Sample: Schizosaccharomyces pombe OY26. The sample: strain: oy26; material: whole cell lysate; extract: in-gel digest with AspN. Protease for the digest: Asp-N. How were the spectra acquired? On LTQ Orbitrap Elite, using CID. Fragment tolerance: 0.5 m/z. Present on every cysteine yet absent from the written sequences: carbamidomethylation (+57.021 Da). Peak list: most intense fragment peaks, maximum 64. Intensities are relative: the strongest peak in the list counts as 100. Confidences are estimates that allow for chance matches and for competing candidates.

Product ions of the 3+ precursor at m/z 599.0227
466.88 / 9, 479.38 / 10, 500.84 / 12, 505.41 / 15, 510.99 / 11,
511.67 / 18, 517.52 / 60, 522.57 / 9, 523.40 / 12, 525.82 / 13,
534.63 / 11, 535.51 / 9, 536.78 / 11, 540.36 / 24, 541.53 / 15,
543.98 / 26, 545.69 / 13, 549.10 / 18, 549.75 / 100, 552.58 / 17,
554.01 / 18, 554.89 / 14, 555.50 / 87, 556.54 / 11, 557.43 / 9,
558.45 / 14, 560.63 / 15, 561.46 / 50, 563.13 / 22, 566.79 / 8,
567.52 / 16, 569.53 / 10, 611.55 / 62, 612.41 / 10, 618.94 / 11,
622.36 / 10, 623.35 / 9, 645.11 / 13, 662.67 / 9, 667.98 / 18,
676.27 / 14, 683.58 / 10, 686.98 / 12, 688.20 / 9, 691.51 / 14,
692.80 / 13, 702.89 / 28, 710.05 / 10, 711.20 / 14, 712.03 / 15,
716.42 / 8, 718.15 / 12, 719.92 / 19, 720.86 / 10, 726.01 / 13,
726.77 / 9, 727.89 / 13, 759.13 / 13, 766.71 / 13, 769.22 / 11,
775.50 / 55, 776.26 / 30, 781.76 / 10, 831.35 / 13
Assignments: 517.52 b13^3+, 554.01 b9^2+, 555.50 b14^3+, 611.55 b10^2+, 667.98 b11^2+, 775.50 b13^2+
Sequence: DLLRRLNPKDISKNL
Certainty: good, 90%
PTMs: none; Bonds covered: 5 of 14; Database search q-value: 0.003; Source protein: F-actin-capping protein subunit beta (acp2, Q9HGP5); Protein's organism: Schizosaccharomyces pombe; Order taken from the database: D1-K9, S12-K13